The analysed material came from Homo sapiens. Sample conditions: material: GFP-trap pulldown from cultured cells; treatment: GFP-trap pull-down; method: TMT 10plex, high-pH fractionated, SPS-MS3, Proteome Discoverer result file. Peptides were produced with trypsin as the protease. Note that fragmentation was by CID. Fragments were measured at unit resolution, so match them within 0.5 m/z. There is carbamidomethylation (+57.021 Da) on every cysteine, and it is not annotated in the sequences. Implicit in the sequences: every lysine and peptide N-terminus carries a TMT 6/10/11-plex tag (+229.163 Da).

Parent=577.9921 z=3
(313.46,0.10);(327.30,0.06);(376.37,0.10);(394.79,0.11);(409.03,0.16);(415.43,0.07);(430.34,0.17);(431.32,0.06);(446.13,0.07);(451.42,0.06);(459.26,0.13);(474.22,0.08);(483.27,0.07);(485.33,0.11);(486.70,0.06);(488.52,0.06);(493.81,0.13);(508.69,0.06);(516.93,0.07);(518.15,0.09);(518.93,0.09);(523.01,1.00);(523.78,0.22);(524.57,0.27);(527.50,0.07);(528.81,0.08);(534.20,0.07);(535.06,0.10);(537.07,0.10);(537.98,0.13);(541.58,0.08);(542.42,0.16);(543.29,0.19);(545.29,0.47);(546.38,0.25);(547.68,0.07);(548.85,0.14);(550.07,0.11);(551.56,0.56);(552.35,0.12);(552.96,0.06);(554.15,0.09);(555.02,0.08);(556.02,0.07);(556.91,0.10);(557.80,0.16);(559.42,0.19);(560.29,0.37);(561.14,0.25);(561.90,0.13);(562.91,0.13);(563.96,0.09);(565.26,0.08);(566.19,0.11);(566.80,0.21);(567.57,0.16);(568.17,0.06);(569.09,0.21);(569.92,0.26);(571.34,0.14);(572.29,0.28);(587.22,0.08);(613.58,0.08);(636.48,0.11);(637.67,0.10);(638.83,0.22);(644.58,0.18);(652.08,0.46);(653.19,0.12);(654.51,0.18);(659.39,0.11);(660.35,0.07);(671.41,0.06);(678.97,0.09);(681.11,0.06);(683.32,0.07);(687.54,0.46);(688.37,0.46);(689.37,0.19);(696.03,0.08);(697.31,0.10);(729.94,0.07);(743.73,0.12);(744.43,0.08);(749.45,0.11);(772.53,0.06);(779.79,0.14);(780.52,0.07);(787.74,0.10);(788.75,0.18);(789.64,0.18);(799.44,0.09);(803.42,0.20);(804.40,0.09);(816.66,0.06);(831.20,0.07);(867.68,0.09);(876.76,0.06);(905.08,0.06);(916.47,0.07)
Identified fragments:
y4	430.34
y5	559.42
y6	688.37
y7	803.42
y8	916.47
b2	483.27
b5	816.66
b5^2+	409.03
b7^2+	523.01
b9^2+	652.08
b10^2+	687.54
b12^2+	779.79
precursor-H2O^3+	572.29
y4 iso1	431.32
y6 iso1	689.37
y7 iso1	804.40
Interpretation: RPAVYIDEEALAR (confidence 0.99)
Modifications: only the fixed ones; Formula: C74[13C]4H127N20[15N]O23; Monoisotopic mass: 1730.9518 Da; Mass error: +1.5 ppm; Bonds covered: 8 of 12; Protein match: Laforin (EPM2A, O95278); Protein positions: 300-312; Stretches of unproven order: R1-P2, A3-Y5, L11-A12